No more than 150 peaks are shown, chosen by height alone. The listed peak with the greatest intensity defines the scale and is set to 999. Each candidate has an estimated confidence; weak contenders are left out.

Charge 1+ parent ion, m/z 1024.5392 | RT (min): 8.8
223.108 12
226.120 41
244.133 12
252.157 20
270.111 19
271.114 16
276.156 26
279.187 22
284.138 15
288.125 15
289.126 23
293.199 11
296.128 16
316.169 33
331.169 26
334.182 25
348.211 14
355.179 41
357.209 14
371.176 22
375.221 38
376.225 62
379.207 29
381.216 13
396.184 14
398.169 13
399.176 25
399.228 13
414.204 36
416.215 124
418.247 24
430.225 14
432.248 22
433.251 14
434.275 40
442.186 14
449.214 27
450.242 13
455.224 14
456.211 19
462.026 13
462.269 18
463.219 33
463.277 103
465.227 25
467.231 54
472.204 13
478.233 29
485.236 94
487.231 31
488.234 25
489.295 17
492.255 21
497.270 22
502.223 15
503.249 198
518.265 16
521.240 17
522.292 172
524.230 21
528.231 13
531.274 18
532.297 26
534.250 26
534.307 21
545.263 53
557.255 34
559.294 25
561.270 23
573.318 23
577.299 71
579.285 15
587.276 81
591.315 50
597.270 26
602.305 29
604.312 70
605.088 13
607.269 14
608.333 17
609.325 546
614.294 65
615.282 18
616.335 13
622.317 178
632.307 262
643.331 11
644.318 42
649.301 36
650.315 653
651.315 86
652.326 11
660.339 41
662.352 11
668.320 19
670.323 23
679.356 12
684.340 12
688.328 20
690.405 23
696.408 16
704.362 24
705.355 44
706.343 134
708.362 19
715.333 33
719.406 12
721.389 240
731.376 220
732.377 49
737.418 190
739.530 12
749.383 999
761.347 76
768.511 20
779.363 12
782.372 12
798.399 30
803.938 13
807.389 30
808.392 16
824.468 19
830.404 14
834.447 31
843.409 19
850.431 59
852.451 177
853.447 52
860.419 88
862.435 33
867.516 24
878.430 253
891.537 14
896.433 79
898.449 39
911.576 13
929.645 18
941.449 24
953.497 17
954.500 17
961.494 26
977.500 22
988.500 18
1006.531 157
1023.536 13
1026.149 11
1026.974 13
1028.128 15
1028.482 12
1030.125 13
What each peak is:
- 276.156: y2 +EK
- 375.221: y3 +V
- 522.292: y4 +F
- 609.325: y5 +S
- 737.418: y6 +K
- 852.451: y7 +D
- 953.497: y8 +T
- 416.215: b4
- 503.249: b5 +S
- 650.315: b6 +F
- 749.383: b7 +V
- 878.430: b8 +E
- 357.209: y3-H2O
- 591.315: y5-H2O
- 719.406: y6-H2O
- 834.447: y7-H2O
- 485.236: b5-H2O
- 632.307: b6-H2O
- 731.376: b7-H2O
- 860.419: b8-H2O
- 622.317: a6
- 721.389: a7
- 850.431: a8
- 1006.531: p-H2O
- 244.133: internal DK
- 316.169: internal SFV-H2O
- 334.182: internal SFV
- 462.269: internal KSFV
- 463.219: internal SFVE
- 478.233: internal DKSF
- 651.315: b6 M+1
- 652.326: b6 M+2
- 732.377: b7-H2O M+1
- 853.447: y7 M+1
- 954.500: y8 M+1
Best candidate: ATDKSFVEK
Match confidence: 99%
Lower-ranked matches: none
Chemical formula: C45H73N11O16
Observed mass: 1023.532 Da

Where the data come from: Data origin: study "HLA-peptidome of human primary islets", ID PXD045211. The specimen is from Homo sapiens. Conditions of this sample: material: pancreatic islets; clinical group: non-diabetic donor; treatment: none (untreated); extract: HLA class I-bound peptides (W6/32 immunoprecipitation). The samples were not digested with a protease. These spectra were measured on timsTOF SCP.